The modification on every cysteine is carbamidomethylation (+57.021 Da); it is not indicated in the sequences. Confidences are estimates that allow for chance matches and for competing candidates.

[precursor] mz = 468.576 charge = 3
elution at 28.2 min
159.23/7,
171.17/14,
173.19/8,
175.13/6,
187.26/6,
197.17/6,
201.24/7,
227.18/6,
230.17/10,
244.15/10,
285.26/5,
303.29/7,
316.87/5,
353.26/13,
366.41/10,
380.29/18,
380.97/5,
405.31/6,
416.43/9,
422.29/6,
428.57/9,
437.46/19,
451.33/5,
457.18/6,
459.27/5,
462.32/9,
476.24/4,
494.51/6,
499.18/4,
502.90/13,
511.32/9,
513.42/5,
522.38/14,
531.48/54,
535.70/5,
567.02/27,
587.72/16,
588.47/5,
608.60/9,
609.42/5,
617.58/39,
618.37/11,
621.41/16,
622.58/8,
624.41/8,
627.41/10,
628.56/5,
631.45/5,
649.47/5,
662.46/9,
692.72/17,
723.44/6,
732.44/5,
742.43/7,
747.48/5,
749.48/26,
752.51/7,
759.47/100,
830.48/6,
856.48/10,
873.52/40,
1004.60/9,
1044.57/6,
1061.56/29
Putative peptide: AVTAGMNPMDLKR
Assignment confidence: very strong
Theoretical neutral mass: 1402.7061 Da
Matched intensity: 59%
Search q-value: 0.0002
Measured neutral mass: 1402.706 Da
Peak assignments:
m/z 175.13: y1
m/z 303.29: y2
m/z 416.43: y3
m/z 662.46: y5
m/z 759.47: y6
m/z 380.29: y6++
m/z 1004.60: y8
m/z 502.90: y8++
m/z 1061.56: y9
m/z 567.02: y10++
m/z 617.58: y11++
m/z 171.17: b2
m/z 742.43: b8
m/z 285.26: y2-H2O
m/z 1044.57: y9-NH3
m/z 522.38: y9-H2O++
m/z 608.60: y11-H2O++
m/z 627.41: b7-H2O
m/z 437.46: y7++ or b9++
m/z 531.48: y4 or y9++
m/z 856.48: y7-NH3 or b9-NH3
m/z 873.52: y7 or b9
m/z 628.56: b7-H2O isotope

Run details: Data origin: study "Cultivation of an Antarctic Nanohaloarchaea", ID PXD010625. Experimental condition: run type: fraction series; organism: Candidatus Nanohaloarchaeum antarcticus with Halorubrum lacusprofundi (enrichment co-culture); material: cells (whole cell protein extract); extract: SDS-PAGE gel slice, in-gel trypsin digest; fraction: gel slice 52-95 kDa. The protease here was trypsin. The instrument used was Orbitrap Fusion Lumos. Fragments were measured at unit resolution, so match them within 0.5 m/z.